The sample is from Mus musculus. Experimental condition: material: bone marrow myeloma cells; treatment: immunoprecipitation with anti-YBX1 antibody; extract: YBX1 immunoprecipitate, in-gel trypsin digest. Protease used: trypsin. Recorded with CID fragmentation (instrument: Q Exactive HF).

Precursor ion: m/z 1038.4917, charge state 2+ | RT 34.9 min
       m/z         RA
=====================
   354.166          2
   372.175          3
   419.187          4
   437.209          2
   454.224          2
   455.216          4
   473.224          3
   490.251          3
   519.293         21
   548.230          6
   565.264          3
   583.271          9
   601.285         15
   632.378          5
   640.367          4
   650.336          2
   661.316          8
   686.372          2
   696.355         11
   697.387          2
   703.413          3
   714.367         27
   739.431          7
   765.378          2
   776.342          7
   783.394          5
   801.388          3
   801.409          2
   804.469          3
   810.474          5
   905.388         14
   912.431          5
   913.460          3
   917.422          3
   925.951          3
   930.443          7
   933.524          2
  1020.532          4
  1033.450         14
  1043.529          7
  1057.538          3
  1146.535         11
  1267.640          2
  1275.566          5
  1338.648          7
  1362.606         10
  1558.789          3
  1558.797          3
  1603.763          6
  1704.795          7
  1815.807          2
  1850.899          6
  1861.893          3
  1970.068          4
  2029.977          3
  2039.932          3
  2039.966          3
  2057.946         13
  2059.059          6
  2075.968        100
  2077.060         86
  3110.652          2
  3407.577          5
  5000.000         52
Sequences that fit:
#1 ELETQISELQEDLES(fo)ER (prob. 85%)
Molecular formula: C85H138N22O38; Calculated mass: 2074.9542 Da; Precursor error: +7.0 ppm; Explained intensity: 51%; Bond coverage: 13 of 16; From protein: Myosin-9 (Myh9, Q8VDD5); Residues: 1108-1124; Precursor neutral mass: 2074.969 Da; Residues the ladder does not order: E1-L2, S15-R17
Identified fragments: 354.166 b3-H2O | 372.175 b3 | 419.187 y3 | 455.216 b4-H2O | 473.224 b4 | 548.230 y4 | 583.271 b5-H2O | 601.285 b5 | 661.316 y5 | 686.372 a6 | 696.355 b6-H2O | 714.367 b6 | 776.342 y6 | 783.394 b7-H2O | 801.409 b7 | 905.388 y7 | 912.431 b8-H2O | 917.422 y15++ | 930.443 b8 | 1033.450 y8 | 1043.529 b9 | 1146.535 y9 | 1275.566 y10 | 1362.606 y11 | 1603.763 y13 | 1704.795 y14 | 1815.807 y15-H2O | 2075.968 parent